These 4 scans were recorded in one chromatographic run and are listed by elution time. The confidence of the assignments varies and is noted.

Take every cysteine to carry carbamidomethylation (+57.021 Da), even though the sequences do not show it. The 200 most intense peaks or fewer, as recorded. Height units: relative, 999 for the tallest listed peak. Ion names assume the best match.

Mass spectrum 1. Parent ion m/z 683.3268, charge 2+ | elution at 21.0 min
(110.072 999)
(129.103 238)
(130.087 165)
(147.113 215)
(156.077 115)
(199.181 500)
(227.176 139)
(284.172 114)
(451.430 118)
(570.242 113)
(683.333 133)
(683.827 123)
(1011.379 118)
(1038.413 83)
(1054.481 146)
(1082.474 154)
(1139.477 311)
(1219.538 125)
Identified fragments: 110.072 -> immonium H | 129.103 -> y1-H2O | 130.087 -> y1-NH3 | 147.113 -> y1 | 199.181 -> a2 | 227.176 -> b2 | 284.172 -> y2 | 570.242 -> y9²⁺ | 1054.481 -> a9 | 1082.474 -> b9 | 1139.477 -> y9 | 1219.538 -> b10
ID: LITHEESYSHK, carrying a sodium ion in place of a proton (+21.982 Da) at an undetermined site, probability 0.40

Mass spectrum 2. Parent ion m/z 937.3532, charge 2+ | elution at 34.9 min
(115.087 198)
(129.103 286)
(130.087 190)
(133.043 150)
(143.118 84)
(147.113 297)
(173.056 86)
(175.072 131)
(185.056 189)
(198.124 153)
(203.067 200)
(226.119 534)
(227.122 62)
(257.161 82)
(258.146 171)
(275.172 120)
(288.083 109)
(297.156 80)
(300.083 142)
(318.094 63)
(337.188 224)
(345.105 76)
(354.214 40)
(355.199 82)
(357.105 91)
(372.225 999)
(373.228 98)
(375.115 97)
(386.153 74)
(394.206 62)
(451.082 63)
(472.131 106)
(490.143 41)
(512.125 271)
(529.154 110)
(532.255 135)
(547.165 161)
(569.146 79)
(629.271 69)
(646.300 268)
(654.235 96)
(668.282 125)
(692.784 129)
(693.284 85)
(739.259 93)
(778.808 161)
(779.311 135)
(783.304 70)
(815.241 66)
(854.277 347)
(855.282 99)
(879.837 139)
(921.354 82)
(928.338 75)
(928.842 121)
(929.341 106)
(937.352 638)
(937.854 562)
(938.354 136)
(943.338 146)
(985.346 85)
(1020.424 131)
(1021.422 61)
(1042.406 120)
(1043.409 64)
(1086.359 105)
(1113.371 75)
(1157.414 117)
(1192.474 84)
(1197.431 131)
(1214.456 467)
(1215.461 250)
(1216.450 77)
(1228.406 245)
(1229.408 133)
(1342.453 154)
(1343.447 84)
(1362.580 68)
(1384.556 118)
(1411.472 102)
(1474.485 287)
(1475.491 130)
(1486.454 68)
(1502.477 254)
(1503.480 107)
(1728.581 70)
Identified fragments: 129.103 -> y1-H2O | 130.087 -> y1-NH3 | 133.043 -> immonium C(cam) | 147.113 -> y1 | 173.056 -> int(DG) | 175.072 -> a2 | 185.056 -> b2-H2O | 198.124 -> int(PQ-CO) | 203.067 -> b2 | 226.119 -> int(PQ) | 227.122 -> int(PQ) 13C | 257.161 -> y2-H2O | 258.146 -> y2-NH3 | 275.172 -> y2 | 300.083 -> b3-H2O | 318.094 -> b3 | 354.214 -> y3-H2O | 355.199 -> y3-NH3 | 357.105 -> b4-H2O | 372.225 -> y3 | 373.228 -> y3 13C | 375.115 -> b4 | 386.153 -> int(CPQ) | 512.125 -> b5 | 532.255 -> y4 | 569.146 -> b6 | 629.271 -> y5-NH3 | 646.300 -> y5 | 739.259 -> b8 | 778.808 -> y14²⁺ | 779.311 -> y14²⁺ 13C | 854.277 -> b9 | 855.282 -> b9 13C | 879.837 -> y16²⁺ | 921.354 -> y7 | 928.842 -> precursor-NH3²⁺ | 929.341 -> precursor-NH3²⁺ 13C | 937.352 -> precursor²⁺ | 937.854 -> precursor²⁺ 13C | 938.354 -> precursor²⁺ 13C2 | 1020.424 -> y8 | 1021.422 -> y8 13C | 1113.371 -> b11 | 1192.474 -> y10 | 1228.406 -> b12 | 1229.408 -> b12 13C | 1342.453 -> b13 | 1343.447 -> b13 13C | 1362.580 -> y12 | 1474.485 -> a14 | 1475.491 -> a14 13C | 1502.477 -> b14 | 1503.480 -> b14 13C
ID: DSDGDGIGDVCDNCPQK, carrying a sodium ion in place of a proton (+21.982 Da) at an undetermined site, probability 0.90
From protein: Cartilage oligomeric matrix protein (COMP, F6U3D3)

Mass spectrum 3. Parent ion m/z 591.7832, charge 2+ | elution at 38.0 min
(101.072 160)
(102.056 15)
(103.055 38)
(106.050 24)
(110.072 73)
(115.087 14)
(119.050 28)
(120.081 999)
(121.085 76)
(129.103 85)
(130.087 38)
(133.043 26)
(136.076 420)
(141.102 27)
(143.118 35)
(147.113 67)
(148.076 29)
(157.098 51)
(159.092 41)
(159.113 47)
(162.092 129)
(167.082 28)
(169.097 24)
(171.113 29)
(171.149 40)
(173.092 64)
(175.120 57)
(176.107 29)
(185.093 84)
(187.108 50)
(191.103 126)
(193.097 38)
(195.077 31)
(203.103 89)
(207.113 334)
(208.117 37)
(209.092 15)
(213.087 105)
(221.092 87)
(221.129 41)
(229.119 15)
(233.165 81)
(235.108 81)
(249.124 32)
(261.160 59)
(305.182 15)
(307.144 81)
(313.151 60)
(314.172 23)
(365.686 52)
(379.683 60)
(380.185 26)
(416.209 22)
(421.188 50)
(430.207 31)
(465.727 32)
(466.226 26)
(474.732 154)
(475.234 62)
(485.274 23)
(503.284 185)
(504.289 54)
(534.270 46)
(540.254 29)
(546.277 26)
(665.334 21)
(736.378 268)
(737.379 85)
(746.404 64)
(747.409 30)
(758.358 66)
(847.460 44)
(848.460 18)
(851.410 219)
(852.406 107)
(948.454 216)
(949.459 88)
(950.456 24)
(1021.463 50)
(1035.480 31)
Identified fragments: 120.081 -> immonium F | 121.085 -> immonium F 13C | 157.098 -> int(SP-CO) | 167.082 -> int(SP-H2O) | 173.092 -> y2-H2O | 185.093 -> int(SP) | 191.103 -> y2 | 207.113 -> a2 | 208.117 -> a2 13C | 213.087 -> int(PD) | 235.108 -> b2 | 465.727 -> y9-H2O²⁺ | 466.226 -> y9-H2O²⁺ 13C | 474.732 -> y9²⁺ | 475.234 -> y9²⁺ 13C | 540.254 -> int(PDGNR) | 736.378 -> y7 | 737.379 -> y7 13C | 851.410 -> y8 | 948.454 -> y9 | 949.459 -> y9 13C | 950.456 -> y9 13C2 | 1035.480 -> y10
ID: FSPDGNRFATA, probability 0.99
Chemical formula: C52H75N15O17 | Calculated mass: 1181.5465 Da | Bond coverage: 5 of 10 | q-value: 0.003 | From protein: WD repeat-containing protein 1 (WDR1, F6Z8W0) | Cleavage: one end was not made by the enzyme

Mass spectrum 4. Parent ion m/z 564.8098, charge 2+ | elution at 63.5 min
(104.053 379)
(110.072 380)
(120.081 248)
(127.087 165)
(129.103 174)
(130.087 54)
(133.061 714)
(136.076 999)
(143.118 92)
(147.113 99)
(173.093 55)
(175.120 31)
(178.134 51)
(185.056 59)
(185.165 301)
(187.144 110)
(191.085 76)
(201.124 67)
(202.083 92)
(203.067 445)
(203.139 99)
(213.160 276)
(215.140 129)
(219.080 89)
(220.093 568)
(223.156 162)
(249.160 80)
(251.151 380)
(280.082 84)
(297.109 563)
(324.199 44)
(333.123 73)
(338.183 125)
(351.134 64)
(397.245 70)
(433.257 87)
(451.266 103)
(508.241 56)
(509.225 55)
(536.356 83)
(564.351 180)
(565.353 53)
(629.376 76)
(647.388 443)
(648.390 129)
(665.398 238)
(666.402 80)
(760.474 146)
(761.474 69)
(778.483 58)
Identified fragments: 104.053 -> immonium M | 110.072 -> immonium H | 133.061 -> y1 | 187.144 -> int(LT-CO) | 191.085 -> int(MS-CO) | 201.124 -> int(LS) | 202.083 -> y2-H2O | 203.067 -> y2-NH3 | 215.140 -> int(LT) | 219.080 -> int(MS) | 220.093 -> y2 | 223.156 -> a2 | 251.151 -> b2 | 324.199 -> b6-H2O²⁺ | 333.123 -> y3-H2O | 338.183 -> b3 | 351.134 -> y3 | 433.257 -> b4-H2O | 451.266 -> b4 | 647.388 -> b6-H2O | 648.390 -> b6-H2O 13C | 665.398 -> b6 | 666.402 -> b6 13C | 760.474 -> b7-H2O | 761.474 -> b7-H2O 13C | 778.483 -> b7
ID: HLSLLTIMSN, probability 0.99
Chemical formula: C49H85N13O15S | Calculated mass: 1127.6009 Da | Bond coverage: 7 of 9 | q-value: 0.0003 | From protein: Vitamin D-binding protein (GC, F6T0P6) | Cleavage: one end was not made by the enzyme

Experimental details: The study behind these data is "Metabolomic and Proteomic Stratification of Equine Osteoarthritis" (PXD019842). Sample source (organism): Equus caballus. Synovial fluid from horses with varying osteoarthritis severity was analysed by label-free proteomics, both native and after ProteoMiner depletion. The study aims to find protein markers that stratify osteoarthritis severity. Recorded for this sample: material: synovial fluid; extract: ProteoMiner depleted. Digestion enzyme: trypsin. MS used: Q Exactive.